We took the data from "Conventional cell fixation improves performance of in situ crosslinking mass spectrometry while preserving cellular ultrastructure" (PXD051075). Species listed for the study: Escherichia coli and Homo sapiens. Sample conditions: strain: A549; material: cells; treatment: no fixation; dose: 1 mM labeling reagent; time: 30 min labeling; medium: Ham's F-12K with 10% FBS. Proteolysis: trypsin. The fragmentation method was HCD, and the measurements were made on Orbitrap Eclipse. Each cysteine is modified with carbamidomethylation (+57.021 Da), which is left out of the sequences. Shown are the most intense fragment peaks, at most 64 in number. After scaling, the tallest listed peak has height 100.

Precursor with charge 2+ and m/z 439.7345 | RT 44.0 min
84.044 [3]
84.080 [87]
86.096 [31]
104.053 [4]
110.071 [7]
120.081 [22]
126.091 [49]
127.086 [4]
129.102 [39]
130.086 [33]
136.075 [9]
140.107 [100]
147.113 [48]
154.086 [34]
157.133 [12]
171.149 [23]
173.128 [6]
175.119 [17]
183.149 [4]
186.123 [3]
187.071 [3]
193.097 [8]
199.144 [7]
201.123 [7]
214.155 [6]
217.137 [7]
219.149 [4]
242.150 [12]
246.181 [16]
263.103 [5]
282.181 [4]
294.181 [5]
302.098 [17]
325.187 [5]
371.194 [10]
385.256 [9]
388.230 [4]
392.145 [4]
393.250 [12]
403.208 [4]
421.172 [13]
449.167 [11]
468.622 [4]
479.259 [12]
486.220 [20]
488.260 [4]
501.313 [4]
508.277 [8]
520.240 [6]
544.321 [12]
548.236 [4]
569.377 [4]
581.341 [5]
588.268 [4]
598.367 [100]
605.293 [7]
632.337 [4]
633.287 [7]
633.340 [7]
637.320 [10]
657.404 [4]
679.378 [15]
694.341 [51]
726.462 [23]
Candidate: K(prop)GEDFVK
Estimated confidence: 70%
Runners-up: (prop)-KGEDFVK, probability 20%
The fragments leave the site open.
Source protein: Malate dehydrogenase, mitochondrial (MDH2, P40926)
Position in protein: 329-335
Protein's organism: Homo sapiens
Matched peaks (best match): 84.044 [imm(E-H2O)]; 84.080 [imm(K-NH3)]; 120.081 [imm(F)]; 129.102 [y1-H2O+]; 130.086 [y1-NH3+]; 147.113 [y1+]; 157.133 [a1+]; 214.155 [a2+]; 242.150 [b2+]; 246.181 [y2+]; 302.098 [internal GED]; 371.194 [b3+]; 392.145 [internal EDF]; 393.250 [y3+]; 449.167 [internal GEDF]; 486.220 [b4+]; 508.277 [y4+]; 605.293 [a5+]; 633.287 [b5+]; 637.320 [y5+]; 694.341 [y6+]